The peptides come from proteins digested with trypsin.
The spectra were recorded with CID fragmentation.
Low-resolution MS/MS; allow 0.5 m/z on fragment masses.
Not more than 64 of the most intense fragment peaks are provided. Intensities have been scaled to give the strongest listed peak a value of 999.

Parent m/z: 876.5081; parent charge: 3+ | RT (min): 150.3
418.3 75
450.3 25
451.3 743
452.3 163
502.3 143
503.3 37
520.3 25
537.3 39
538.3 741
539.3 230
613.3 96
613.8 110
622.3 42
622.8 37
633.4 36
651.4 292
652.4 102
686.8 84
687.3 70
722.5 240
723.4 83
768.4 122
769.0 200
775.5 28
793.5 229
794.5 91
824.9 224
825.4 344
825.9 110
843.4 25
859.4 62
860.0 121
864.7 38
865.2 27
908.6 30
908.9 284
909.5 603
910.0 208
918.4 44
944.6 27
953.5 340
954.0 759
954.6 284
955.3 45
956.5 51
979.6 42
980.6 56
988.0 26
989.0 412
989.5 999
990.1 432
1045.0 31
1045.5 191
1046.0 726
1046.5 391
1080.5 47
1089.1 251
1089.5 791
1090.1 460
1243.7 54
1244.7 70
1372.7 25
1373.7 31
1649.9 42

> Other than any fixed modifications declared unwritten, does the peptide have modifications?
Yes. Mods: a TMTpro tag on the N-terminus and a TMTpro tag on K19.

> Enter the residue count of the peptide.
A total of 19 residues.

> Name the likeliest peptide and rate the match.
(tmtpro)-LPEAQLSTVEYISVAALSK(tmtpro)
Confidence in the match: 99%

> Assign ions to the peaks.
ion	m/z
b1	418.3
y1	451.3
y1 isotope	452.3
y2-H2O	520.3
y2	538.3
y2 isotope	539.3
b9-H2O 2+	613.3
b9 2+	622.3
y3-H2O	633.4
y3	651.4
y3 isotope	652.4
b10 2+	686.8
y4	722.5
y4 isotope	723.4
b11 2+	768.4
y5-H2O	775.5
y5	793.5
y5 isotope	794.5
b12 2+	825.4
b5	843.4
b14-H2O 2+	908.9
b15-H2O 2+	944.6
b15 2+	954.0
b6	956.5
y7	979.6
b16 2+	989.5
b17 2+	1046.0
b18 2+	1089.5
b9	1243.7
b10	1372.7

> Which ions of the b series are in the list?
b1, b5, b6, b9, b10, b11, b12, b15, b16, b17 and b18.

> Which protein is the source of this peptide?
Solute carrier family 25 member 32 (SLC25A32, Q9H2D1), residues 217 to 235.

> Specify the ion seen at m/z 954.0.
The ion b15 2+ gives the peak at m/z 954.0; it corresponds to the first 15 residues (LPEAQLSTVEYISVA), charge 2+.